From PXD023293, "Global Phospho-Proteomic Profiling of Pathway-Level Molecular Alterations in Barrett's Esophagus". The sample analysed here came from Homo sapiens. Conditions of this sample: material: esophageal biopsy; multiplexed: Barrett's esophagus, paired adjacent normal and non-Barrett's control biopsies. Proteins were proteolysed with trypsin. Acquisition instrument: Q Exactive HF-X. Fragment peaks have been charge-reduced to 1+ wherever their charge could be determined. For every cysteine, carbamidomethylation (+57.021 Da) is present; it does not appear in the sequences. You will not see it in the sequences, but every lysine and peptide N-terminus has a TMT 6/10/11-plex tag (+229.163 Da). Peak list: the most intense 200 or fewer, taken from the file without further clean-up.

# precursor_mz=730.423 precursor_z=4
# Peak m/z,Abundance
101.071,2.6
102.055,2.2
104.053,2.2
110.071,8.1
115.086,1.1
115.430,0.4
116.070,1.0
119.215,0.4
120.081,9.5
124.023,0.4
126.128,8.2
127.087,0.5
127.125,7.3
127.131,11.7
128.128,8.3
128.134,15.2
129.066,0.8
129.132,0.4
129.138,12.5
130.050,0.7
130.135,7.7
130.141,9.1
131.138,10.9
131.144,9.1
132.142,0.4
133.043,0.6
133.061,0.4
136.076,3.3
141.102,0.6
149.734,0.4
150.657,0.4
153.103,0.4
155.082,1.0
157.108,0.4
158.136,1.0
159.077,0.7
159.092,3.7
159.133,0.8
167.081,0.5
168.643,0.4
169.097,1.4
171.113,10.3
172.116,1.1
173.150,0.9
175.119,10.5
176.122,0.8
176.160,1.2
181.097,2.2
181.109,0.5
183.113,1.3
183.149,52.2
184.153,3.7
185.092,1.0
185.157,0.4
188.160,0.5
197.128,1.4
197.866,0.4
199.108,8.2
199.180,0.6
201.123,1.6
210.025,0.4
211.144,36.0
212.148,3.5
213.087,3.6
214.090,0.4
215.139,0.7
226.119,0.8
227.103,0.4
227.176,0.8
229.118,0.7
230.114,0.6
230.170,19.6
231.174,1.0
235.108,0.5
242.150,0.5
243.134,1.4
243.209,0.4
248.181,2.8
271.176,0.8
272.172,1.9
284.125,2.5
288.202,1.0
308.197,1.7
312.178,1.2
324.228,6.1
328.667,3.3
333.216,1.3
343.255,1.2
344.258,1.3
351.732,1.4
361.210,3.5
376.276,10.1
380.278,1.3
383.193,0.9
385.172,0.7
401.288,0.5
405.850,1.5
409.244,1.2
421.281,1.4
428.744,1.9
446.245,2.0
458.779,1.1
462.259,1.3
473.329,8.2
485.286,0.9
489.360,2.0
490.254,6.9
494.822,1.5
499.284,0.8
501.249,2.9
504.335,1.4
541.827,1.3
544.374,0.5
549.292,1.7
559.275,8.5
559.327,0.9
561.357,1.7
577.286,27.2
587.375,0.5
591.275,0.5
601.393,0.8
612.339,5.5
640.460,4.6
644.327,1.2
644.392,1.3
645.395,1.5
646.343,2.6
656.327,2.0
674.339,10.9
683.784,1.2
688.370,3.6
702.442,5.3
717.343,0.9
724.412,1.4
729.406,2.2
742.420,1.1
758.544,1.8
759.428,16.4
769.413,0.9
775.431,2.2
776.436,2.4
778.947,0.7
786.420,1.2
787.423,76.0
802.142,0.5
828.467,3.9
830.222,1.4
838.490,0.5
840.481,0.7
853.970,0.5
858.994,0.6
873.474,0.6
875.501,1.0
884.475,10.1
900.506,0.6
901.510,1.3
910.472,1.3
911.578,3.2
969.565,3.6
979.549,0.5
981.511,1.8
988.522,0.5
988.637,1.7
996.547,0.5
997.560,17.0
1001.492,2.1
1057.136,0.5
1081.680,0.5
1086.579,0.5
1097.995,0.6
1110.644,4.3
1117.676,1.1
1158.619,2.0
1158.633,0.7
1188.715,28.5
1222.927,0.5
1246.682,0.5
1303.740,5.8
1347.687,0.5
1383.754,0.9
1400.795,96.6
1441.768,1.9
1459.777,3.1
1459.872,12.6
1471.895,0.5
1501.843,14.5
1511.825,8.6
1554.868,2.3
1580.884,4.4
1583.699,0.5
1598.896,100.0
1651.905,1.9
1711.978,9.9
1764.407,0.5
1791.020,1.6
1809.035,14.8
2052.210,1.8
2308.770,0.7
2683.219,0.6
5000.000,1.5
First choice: MESPIPILPLPTPDAETEKLIR
Confidence in the match: high
Formula: C127[13C]8H226N28[15N]2O38S | Monoisotopic mass: 2917.6604 Da | Intensity explained: 78% | Protein's organism: Homo sapiens | Neutral mass: 2917.663 Da | Residues whose order the peaks leave open: T17-E18
Identified fragments:
1598.90: y12
1400.80: y10
787.42: b5
183.15: internal PI-CO
211.14: internal PI
1188.72: y8
577.29: b3
230.17: intact tag
997.56: b7
759.43: a5
128.13: reporter ion
1809.04: y14
1501.84: y11
129.14: reporter ion
127.13: reporter ion
131.14: reporter ion
674.34: b4
175.12: y1
171.11: internal PT-CO
884.48: b6
1711.98: y13
130.14: reporter ion
131.14: reporter ion
559.28: b3-H2O
128.13: reporter ion
199.11: internal PT
126.13: reporter ion
130.14: reporter ion
127.13: reporter ion
490.25: b2
324.23: internal IPI
1303.74: y9
1580.88: y12-H2O
1110.64: b8
184.15: internal PI-CO M+1
969.57: a7
213.09: internal PD
212.15: internal PI M+1
361.21: b1
646.34: a4
284.13: internal PDA
104.05: immonium M
181.10: internal PT-H2O
102.06: immonium E
656.33: b4-H2O
758.54: y4
988.64: y6
549.29: a3
308.20: internal PIP
1791.02: y14-H2O
494.82: y6^2
421.28: internal PIPI
333.22: a1
462.26: a2
409.24: internal PLPT
1117.68: y7
742.42: y11-H2O^2
172.12: internal PT-CO M+1
231.17: intact tag M+1
288.20: y2
185.09: internal SP
769.41: b5-H2O
227.18: internal IL
271.18: y2-NH3
176.12: y1 M+1
385.17: internal TPDA
199.18: internal IL-CO
979.55: b7-H2O
401.29: y3
167.08: internal SP-H2O
214.09: internal PD M+1
129.13: reporter ion
157.11: y1-H2O
185.16: internal PI-CO M+2
132.14: reporter ion M+1